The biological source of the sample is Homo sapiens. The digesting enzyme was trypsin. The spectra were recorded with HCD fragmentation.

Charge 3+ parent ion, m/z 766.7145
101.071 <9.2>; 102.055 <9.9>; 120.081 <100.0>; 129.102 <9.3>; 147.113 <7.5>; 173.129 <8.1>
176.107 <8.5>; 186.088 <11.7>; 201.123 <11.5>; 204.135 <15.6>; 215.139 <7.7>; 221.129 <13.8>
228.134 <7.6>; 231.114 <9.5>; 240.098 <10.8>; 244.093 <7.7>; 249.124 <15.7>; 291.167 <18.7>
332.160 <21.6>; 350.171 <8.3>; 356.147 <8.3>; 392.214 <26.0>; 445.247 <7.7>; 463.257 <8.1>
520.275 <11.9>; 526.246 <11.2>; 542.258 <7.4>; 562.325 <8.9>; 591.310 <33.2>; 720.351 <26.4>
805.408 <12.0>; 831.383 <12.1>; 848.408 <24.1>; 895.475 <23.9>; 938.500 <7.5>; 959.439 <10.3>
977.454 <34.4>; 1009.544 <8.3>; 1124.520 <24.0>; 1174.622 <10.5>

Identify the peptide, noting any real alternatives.
1) FTTLVQDLANAFQ(deam)QEAQTSGK (98%)

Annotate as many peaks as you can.
y(1) = 147.113; y(2) = 204.135; y(3) = 291.167; y(4) = 392.214; y(5) = 520.275; y(6) = 591.310; y(7) = 720.351; y(8) = 848.408; y(9) = 977.454; y(10) = 1124.520; b(2) = 249.124; b(3) = 350.171; b(4) = 463.257; b(5) = 562.325; b(7) = 805.408; b(11) = 1174.622; y(1)-H2O = 129.102; y(8)-NH3 = 831.383; y(9)-H2O = 959.439; b(2)-H2O = 231.114; b(3)-H2O = 332.160; b(4)-H2O = 445.247; a(2) = 221.129; int(AN) = 186.088; int(TL) = 215.139; int(VQ) = 228.134; int(QD) = 244.093; imm. Q = 101.071; imm. E = 102.055; imm. F = 120.081